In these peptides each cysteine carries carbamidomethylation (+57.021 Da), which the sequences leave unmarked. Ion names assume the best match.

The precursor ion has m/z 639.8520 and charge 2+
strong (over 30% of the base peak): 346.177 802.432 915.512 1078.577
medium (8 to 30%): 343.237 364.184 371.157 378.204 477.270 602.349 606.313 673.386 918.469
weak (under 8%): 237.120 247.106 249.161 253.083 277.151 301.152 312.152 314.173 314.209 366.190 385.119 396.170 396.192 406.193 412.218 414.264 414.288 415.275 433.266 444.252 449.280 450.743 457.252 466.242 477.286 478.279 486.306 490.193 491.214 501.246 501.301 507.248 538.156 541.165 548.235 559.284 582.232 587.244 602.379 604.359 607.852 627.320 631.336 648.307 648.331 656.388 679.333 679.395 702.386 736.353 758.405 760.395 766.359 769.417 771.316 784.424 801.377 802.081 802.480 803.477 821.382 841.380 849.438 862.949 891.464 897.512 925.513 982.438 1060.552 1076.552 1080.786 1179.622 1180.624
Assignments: int(YI-CO) (249.161), int(YI) (277.151), int(IEA) (314.173), y3 (343.237), b3-H2O (346.177), b3 (364.184), int(TYI) (378.204), int(YIE) (406.193), b4 (477.270), y5 (501.301), y6 (602.349), b5 (606.313), precursor-NH3(2+) (631.336), y7 (673.386), y8-H2O (784.424), y8 (802.432), y9 (915.512), y10 (1078.577), y11 (1179.622)
Match: VTYIEATSAPVK (99%)
Formula: C58H95N13O19; Calculated mass: 1277.6867 Da; Precursor mass error: +2.1 ppm; Explained intensity: 59%; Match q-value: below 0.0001; Organism: Brucella abortus

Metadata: Taxonomy: Brucella abortus. The sample: material: cell lysate; extract: Strep-tag affinity pull-down of MpcA (MagStrep XT beads). Digestion of the proteins employed trypsin. Data were collected on timsTOF Pro.